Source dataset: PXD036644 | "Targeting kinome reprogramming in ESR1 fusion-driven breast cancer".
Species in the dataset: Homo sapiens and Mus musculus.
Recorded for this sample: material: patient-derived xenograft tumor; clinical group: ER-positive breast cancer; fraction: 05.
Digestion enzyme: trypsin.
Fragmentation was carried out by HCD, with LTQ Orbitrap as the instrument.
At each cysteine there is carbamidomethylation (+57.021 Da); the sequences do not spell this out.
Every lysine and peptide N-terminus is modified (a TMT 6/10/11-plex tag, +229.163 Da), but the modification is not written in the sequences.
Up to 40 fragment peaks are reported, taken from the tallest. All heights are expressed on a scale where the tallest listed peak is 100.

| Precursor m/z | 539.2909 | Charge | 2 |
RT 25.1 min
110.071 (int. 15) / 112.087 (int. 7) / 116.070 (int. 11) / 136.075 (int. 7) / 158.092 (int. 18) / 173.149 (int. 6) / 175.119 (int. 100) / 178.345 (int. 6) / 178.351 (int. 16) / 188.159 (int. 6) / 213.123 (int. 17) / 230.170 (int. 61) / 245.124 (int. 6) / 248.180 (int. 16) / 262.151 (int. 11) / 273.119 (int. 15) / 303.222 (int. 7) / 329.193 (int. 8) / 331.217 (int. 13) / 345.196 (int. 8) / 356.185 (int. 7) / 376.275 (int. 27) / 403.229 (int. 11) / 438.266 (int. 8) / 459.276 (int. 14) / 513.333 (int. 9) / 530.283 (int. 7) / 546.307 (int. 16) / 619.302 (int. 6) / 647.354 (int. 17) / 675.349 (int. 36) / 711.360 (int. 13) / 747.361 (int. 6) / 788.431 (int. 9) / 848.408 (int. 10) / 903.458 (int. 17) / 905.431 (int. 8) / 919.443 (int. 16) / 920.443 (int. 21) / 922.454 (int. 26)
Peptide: TQSELDR
Confidence: 99%
Mods: only the fixed ones | Chemical formula: C41[13C]4H77N12[15N]O17 | Precursor mass error: +0.7 ppm | Backbone bonds with an ion: 6 of 6 | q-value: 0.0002 | Protein's organism: Homo sapiens | Order not fixed by the main ion series: none
Fragment ions: {"175.119": "y1", "230.170": "cleaved tag", "675.349": "b4", "158.092": "y1-NH3", "647.354": "a4", "903.458": "b6", "546.307": "b3", "273.119": "y2-NH3", "459.276": "b2", "331.217": "b1", "403.229": "y3", "788.431": "b5", "112.087": "imm. R-NH3", "303.222": "a1", "530.283": "p-H2O^2", "747.361": "y6", "619.302": "y5"}